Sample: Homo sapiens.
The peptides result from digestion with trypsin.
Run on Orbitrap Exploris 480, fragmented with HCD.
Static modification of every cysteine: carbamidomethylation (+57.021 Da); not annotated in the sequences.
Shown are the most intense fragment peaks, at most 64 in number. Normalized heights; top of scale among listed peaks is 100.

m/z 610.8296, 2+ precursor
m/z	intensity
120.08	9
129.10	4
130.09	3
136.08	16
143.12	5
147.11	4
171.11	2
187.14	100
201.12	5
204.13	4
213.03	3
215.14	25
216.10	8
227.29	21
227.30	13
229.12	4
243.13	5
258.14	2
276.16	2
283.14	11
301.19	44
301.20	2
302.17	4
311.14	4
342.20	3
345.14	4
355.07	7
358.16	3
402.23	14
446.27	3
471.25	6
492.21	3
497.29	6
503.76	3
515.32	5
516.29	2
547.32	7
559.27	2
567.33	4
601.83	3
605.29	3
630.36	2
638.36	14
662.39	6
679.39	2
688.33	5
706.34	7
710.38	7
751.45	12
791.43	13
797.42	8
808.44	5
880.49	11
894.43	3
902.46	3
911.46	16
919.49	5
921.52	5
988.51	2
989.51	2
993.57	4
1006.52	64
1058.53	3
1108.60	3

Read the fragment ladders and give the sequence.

The precursor ion at m/z 610.8296 carries charge 2+, so its neutral mass is 1219.645 Da.

With water plus a proton (19.018) as the starting point, the y ladder from the C-terminus reads:
y1 147.11: +128.09 = K
y2 204.13: +57.02 = G
y3 301.19: +97.06 = P
y4 402.23: +101.04 = T
y5 515.32: +113.09 = L/I
y6 662.39: +147.07 = F
y7 791.43: +129.04 = E
y8 919.49: +128.06 = Q
y9 1006.52: +87.03 = S
Last y ion to MH+: 214.13 = possibly L/I + T

Here is the b series, read from the N-terminus and starting from a proton (1.007):
b2 215.14: +214.13 = possibly L/I + T
b3 302.17: +87.03 = S
b5 559.27: +257.10 = possibly A + W, or C(+57.02) + P, or E + Q
b6 706.34: +147.07 = F

These steps get as far as <gap 214.13>SQEFLTPGK, leaving the gaps open. Read L as L or I.

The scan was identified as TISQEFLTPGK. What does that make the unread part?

214.13 = TI (calculated 214.132)
Its calculated mass is 1219.645 Da, and the precursor gives 1219.645.

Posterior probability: 99%
Fragment assignments: [(147.11, "y1"), (204.13, "y2"), (301.19, "y3"), (402.23, "y4"), (515.32, "y5"), (662.39, "y6"), (791.43, "y7"), (919.49, "y8"), (1006.52, "y9"), (503.76, "y9++"), (215.14, "b2"), (302.17, "b3"), (559.27, "b5"), (706.34, "b6"), (129.10, "y1-H2O"), (130.09, "y1-NH3"), (988.51, "y9-H2O"), (688.33, "b6-H2O"), (902.46, "b8-H2O"), (187.14, "a2"), (601.83, "prec-H2O++"), (201.12, "internal IS"), (216.10, "internal SQ"), (345.14, "internal SQE"), (492.21, "internal SQEF"), (120.08, "imm(F)"), (989.51, "y9-H2O 13C")]
Likely also present: YFNSYTLTGR (2+), giving b2 311.14, y4 446.27, y5 547.32, y6 710.38, y7 797.42, y8 911.46, y9 1058.53